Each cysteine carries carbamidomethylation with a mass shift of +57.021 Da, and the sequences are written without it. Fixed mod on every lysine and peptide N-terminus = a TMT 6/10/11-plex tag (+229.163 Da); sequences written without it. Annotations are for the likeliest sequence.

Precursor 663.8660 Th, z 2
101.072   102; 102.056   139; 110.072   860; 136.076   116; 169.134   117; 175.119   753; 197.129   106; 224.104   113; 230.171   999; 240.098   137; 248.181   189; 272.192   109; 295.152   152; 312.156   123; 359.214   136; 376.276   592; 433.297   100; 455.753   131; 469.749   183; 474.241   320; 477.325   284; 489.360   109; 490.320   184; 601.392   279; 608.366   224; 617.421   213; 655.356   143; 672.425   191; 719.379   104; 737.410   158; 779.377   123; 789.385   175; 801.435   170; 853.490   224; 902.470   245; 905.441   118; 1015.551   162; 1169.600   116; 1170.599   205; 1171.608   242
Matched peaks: y1 +R = 175.12; y7 = 853.49; b1 +E = 359.21; b2 +D = 474.24; b5 +VSE = 789.39; b6 +L = 902.47; b7 +I = 1015.55; y2-NH3 = 295.15; p-NH3++ = 655.36; immonium E = 102.06; immonium H = 110.07; cleaved tag = 230.17
Peptide: EDVSELIHR
Match probability: 99%
Modifications: only the fixed ones
Chemical formula: C54[13C]4H96N15[15N]O19
Calculated monoisotopic mass: 1325.7142 Da
Precursor mass error: +2.4 ppm
Intensity explained: 47%
Cleavages seen: 6 of 8
Protein: Proteasome subunit beta (PSMB8, I3KVV6)
Position in protein: 261-269
Organism: Oreochromis niloticus
Observed mass: 1325.717 Da
Order taken from the database: V3-E5

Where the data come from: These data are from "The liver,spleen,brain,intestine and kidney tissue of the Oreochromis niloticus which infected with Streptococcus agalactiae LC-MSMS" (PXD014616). Source species: Oreochromis niloticus niloticus. The sample: fraction: 5. Digested with trypsin. Acquisition details: instrument Q Exactive, fragmentation HCD.